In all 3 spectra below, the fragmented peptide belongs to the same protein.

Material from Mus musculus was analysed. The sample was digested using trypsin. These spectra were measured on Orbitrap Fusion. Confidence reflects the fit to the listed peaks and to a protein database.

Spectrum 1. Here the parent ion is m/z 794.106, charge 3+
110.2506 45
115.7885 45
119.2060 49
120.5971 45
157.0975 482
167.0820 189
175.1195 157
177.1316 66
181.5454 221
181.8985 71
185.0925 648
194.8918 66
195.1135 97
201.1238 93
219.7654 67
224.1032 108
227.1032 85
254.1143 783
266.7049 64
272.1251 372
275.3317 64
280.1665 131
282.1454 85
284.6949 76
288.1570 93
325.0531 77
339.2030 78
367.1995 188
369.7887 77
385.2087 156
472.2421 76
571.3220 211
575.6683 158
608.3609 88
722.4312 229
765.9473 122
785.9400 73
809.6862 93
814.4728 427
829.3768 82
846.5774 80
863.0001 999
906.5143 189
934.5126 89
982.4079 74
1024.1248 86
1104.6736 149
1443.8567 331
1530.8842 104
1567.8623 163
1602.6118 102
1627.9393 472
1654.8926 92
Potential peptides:
1) SPSLSPSPPSPIEK[TMTpro]TPLGER, secure, 99%
Peak labels: y1 = 175.1195; y5 = 571.3220; y7 = 1104.6736; y10 = 1443.8567; y10²⁺ = 722.4312; y11 = 1530.8842; y11²⁺ = 765.9473; y12 = 1627.9393; y12²⁺ = 814.4728; y13²⁺ = 863.0001; y14²⁺ = 906.5143; b2 = 185.0925; b3 = 272.1251; b4 = 385.2087; b5 = 472.2421; y8-H2O²⁺ = 608.3609; b2-H2O = 167.0820; b3-H2O = 254.1143; b4-H2O = 367.1995; a2 = 157.0975; int(PP) = 195.1135; int(SL) = 201.1238; int(PSP) = 282.1454; int(SLS) = 288.1570

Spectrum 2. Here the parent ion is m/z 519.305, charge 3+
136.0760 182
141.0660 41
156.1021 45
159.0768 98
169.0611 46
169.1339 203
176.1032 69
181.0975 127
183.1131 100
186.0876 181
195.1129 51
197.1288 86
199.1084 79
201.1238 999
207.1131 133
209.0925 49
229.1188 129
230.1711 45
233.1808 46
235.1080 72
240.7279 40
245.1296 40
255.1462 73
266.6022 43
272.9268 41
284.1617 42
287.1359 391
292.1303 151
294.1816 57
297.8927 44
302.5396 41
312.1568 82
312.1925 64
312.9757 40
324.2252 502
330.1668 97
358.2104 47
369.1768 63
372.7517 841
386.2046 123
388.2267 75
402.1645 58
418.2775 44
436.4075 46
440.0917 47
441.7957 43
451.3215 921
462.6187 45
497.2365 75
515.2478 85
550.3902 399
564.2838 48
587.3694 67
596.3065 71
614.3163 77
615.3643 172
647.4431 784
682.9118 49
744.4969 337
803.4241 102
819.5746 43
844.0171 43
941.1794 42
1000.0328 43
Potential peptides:
1) DLTGQVPTPPVK[TMTpro], secure, 99%
Peak labels: y1 = 451.3215; y2 = 550.3902; y3 = 647.4431; y3²⁺ = 324.2252; y4 = 744.4969; y4²⁺ = 372.7517; b2 = 229.1188; b3 = 330.1668; b5 = 515.2478; b6 = 614.3163; b3-H2O = 312.1568; b4-H2O = 369.1768; b5-H2O = 497.2365; b6-H2O = 596.3065; a2 = 201.1238; int(TG-H2O) = 141.0660; int(TG) = 159.0768; int(VP-CO) = 169.1339; int(PT-H2O) = 181.0975; int(GQ) = 186.0876; int(PP) = 195.1129; int(VP) = 197.1288; int(PT) = 199.1084; int(TGQ) = 287.1359; int(PPV) = 294.1816; int(TGQV) = 386.2046

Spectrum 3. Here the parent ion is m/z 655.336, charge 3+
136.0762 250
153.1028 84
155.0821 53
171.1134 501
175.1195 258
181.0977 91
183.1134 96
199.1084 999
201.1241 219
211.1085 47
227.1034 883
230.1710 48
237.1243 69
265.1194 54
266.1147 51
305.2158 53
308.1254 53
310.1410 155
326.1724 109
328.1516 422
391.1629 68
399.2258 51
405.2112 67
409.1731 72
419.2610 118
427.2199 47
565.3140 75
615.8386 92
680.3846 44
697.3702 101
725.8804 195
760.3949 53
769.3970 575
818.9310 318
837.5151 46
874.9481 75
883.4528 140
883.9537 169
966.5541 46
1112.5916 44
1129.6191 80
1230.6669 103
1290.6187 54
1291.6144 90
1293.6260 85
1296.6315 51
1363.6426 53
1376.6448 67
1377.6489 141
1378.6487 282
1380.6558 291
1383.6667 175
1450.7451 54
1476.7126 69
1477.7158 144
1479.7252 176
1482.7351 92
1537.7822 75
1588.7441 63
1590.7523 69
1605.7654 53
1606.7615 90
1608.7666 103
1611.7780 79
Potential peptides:
1) TPEVSGYTYEK[TMTpro]TER, secure, 99%
Peak labels: y1 = 175.1195; y3 = 405.2112; y4 = 837.5151; y4²⁺ = 419.2610; y5 = 966.5541; y6 = 1129.6191; y6²⁺ = 565.3140; y7 = 1230.6669; y7²⁺ = 615.8386; y8²⁺ = 697.3702; y9 = 1450.7451; y9²⁺ = 725.8804; y10 = 1537.7822; y10²⁺ = 769.3970; y11²⁺ = 818.9310; y12²⁺ = 883.4528; b2 = 199.1084; b3 = 328.1516; b4 = 427.2199; y6-NH3 = 1112.5916; y10-H2O²⁺ = 760.3949; b2-H2O = 181.0977; b3-H2O = 310.1410; a2 = 171.1134; a4 = 399.2258; int(PE) = 227.1034; int(YT-CO) = 237.1243; int(YT) = 265.1194; int(SGY) = 308.1254; int(PEV) = 326.1724; int(SGYT) = 409.1731; immonium Y = 136.0762; cleaved tag = 305.2158; y12²⁺+i = 883.9537

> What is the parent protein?
Microtubule-associated protein 1B (Map1b, P14873).